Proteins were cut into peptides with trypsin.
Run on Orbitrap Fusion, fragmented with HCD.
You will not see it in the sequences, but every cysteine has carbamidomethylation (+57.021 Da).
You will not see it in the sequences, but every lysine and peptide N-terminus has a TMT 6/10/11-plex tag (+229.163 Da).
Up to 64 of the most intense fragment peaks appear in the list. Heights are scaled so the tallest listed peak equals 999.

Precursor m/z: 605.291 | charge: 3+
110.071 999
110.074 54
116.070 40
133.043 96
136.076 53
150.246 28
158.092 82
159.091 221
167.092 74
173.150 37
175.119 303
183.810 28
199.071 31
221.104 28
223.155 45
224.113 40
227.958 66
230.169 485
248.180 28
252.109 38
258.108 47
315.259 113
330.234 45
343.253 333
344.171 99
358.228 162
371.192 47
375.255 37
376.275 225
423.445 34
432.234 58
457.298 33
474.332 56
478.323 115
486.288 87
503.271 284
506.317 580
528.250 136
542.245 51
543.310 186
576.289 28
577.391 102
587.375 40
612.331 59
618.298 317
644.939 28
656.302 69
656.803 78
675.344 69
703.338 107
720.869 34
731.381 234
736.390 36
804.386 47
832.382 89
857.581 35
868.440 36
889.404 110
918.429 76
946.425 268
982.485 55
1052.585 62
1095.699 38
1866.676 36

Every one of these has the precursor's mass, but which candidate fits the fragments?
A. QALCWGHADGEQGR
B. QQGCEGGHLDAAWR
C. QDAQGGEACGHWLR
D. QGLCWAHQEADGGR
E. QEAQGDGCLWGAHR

Candidate B. Series b and y, matched ions: 2 for A, 16 for B, 2 for C, 2 for D and 2 for E.

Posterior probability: 99%
Peak annotations: 110.071 imm. H; 133.043 imm. C(cam); 158.092 y1-NH3; 159.091 imm. W; 175.119 y1; 230.169 intact tag; 252.109 internal GGH; 258.108 internal DAA; 330.234 a1; 344.171 y2-NH3; 358.228 b1; 371.192 internal LDAA; 432.234 y3; 486.288 b2; 503.271 y4; 542.245 b8^2; 543.310 b3; 618.298 y5; 656.302 b10^2; 656.803 b10^2 iso1; 675.344 a4; 703.338 b4; 731.381 y6; 804.386 a5; 832.382 b5; 868.440 y7; 889.404 b6; 918.429 a7; 946.425 b7; 982.485 y9